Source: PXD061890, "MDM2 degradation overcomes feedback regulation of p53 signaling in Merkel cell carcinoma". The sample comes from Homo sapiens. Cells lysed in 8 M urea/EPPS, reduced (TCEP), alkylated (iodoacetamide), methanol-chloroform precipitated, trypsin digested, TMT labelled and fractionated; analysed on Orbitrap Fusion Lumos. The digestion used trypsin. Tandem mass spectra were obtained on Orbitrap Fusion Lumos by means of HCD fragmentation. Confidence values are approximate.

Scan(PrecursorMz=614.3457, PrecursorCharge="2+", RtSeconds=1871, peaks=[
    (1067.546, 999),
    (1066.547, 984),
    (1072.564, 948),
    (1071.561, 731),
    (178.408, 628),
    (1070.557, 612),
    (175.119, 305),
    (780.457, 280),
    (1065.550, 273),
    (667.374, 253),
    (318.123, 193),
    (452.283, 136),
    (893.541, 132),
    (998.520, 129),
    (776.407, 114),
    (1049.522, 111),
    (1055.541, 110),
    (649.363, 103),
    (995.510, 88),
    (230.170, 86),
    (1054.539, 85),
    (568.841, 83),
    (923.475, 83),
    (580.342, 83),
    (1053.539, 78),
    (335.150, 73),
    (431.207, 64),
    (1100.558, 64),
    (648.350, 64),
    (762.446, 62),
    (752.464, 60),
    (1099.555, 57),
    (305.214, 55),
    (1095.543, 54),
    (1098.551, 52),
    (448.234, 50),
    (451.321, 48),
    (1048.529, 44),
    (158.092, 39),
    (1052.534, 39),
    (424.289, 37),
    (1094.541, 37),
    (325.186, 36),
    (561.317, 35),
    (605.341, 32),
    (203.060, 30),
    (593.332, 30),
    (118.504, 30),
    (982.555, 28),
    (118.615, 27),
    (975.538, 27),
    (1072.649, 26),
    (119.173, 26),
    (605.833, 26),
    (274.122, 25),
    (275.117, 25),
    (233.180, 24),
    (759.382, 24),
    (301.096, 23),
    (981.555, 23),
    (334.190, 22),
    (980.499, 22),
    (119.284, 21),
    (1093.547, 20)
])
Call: (+304.21)-FQSIIC(+57.02)R
Chance of being right: 99%
Modifications: a TMTpro tag on the N-terminus and carbamidomethylation on C6 | Calculated monoisotopic mass: 1226.6766 Da | Precursor error: +0.2 ppm | Share of listed intensity explained: 24% | Cleavages seen: 6 of 6 | Protein match: E3 ubiquitin-protein ligase HERC2 (HERC2, O95714) | Measured neutral mass: 1226.677 Da | Order not shown by the fragments: none
Fragment annotation:
y1	175.119
b4	780.457
b3	667.374
y2-NH3	318.123
b1	452.283
b5	893.541
y6	776.407
b3-H2O	649.363
b2	580.342
y2	335.150
y3-NH3	431.207
y5	648.350
b4-H2O	762.446
a4	752.464
tag ion	305.214
y3	448.234
y1-NH3	158.092
a1	424.289
y4	561.317
p-H2O^2	605.341
p-NH3^2	605.833
y6-NH3	759.382